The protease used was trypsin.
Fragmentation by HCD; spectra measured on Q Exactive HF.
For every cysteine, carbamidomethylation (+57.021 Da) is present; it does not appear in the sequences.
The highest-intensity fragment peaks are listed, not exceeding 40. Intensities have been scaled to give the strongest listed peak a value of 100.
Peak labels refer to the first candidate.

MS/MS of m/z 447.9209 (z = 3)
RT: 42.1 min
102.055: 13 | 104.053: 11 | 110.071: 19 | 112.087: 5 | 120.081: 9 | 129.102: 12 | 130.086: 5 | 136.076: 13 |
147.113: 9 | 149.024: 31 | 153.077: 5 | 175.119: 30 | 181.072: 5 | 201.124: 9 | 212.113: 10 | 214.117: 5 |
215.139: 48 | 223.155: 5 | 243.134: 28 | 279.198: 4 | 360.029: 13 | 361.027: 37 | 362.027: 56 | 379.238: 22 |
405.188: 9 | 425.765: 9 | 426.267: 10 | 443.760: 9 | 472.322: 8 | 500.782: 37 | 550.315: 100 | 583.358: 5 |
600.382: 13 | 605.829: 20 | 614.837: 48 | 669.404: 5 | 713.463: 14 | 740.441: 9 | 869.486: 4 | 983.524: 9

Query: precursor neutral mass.
The value is 1340.741 Da, the product of (m/z − 1.00728) and 3.

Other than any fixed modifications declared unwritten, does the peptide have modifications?
No.

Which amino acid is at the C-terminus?
Residue: arginine (R).

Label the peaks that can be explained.
imm E = 102.055 | imm R-NH3 = 112.087 | y1 = 175.119 | internal VN = 214.117 | a2 = 215.139 | b2 = 243.134 | y4²⁺ = 279.198 | y6²⁺ = 379.238 | y7²⁺ = 443.760 | y8²⁺ = 500.782 | y9²⁺ = 550.315 | y10-H2O²⁺ = 605.829 | y10²⁺ = 614.837 | y5-NH3 = 669.404 | y6-NH3 = 740.441 | y7-NH3 = 869.486 | y8-NH3 = 983.524

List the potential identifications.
{"LEVNEAELLRR": 0.99}

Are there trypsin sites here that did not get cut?
1 skipped, after R10.

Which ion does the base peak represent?
That's y9²⁺ at m/z 550.315, in other words the last 9 residues (VNEAELLRR), charge 2+.

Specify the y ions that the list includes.
y1, y4, y6, y7, y8, y9 and y10.